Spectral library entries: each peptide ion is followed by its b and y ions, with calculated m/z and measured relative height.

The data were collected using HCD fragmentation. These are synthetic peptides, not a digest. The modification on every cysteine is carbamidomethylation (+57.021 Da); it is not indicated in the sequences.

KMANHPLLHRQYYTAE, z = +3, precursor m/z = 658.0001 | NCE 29
148.060 100 y1
219.098 63 y2
260.143 4 b2
291.644 5 b5 2+
320.145 11 y3
331.180 2 b3
340.171 5 b6 2+
396.713 15 b7 2+
445.223 3 b4
453.255 6 b8 2+
483.209 4 y4
521.784 3 b9 2+
534.249 4 y8 2+
582.282 44 b5
590.791 3 y9 2+
599.835 6 b10 2+
647.333 2 y10 2+
663.864 8 b11 2+
695.859 20 y11 2+
745.396 23 b12 2+
764.389 6 y12 2+
792.419 4 b7
821.410 4 y13 2+
826.928 42 b13 2+
856.929 25 y14 2+
877.451 38 b14 2+
905.503 6 b8
912.970 29 b15 2+
922.449 34 y15 2+
930.432 8 y7
1067.490 11 y8
1180.575 7 y9
1293.659 1 y10
1390.711 2 y11

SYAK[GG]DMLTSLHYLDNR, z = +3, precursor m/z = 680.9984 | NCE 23
251.103 2 b2
289.162 3 y2
559.783 1 y9 2+
564.278 1 b4
681.330 100 b11 2+
681.845 1 y11 2+
739.359 5 y12 2+
860.428 4 y13 2+
876.917 3 b14 2+
895.946 8 y14 2+

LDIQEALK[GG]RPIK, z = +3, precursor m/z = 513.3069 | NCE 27
147.113 1 y1
229.118 18 b2
342.202 2 b3
357.250 1 y3
434.790 2 y6 2+
470.309 5 y7 2+
534.830 17 y8 2+
591.336 2 b9 2+
598.859 39 y9 2+
655.401 90 y10 2+
712.915 100 y11 2+
755.489 2 y5
868.573 1 y6
939.610 2 y7
1068.652 2 y8

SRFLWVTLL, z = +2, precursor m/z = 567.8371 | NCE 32
132.102 24 y1
244.140 4 b2
245.186 44 y2
345.690 12 b5 2+
346.234 5 y3
391.209 4 b3
395.224 4 b6 2+
445.302 2 y4
445.748 15 b7 2+
502.290 1 b8 2+
504.293 29 b4
690.372 74 b5
789.441 67 b6
890.488 100 b7
1003.572 26 b8

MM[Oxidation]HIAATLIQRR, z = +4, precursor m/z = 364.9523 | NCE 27
175.119 14 y1
208.575 1 b3 2+
279.083 2 b2
286.685 6 y4 2+
343.227 19 y5 2+
393.575 13 y10 3+
393.751 39 y6 2+
416.142 30 b3
429.269 91 y7 2+
442.587 36 y11 3+
459.279 2 y3
464.788 100 y8 2+
521.330 53 y9 2+
529.226 8 b4
589.859 8 y10 2+

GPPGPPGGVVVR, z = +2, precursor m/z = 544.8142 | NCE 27
155.081 51 b2
175.119 3 y1
252.134 8 b3
309.156 19 b4
390.740 26 y8 2+
406.208 5 b5
467.777 24 y10 2+
516.303 20 y11 2+
586.367 1 y6
683.420 10 y7
780.473 28 y8
837.494 24 y9
914.509 1 b11
934.547 100 y10

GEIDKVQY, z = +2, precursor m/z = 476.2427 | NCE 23
182.081 48 y1
187.071 75 b2
300.155 9 b3
310.140 8 y2
383.211 40 y6 2+
385.706 8 b7 2+
409.208 4 y3
415.182 3 b4
537.303 9 y4
543.277 4 b5
642.346 18 b6
652.330 72 y5
765.414 100 y6
770.404 42 b7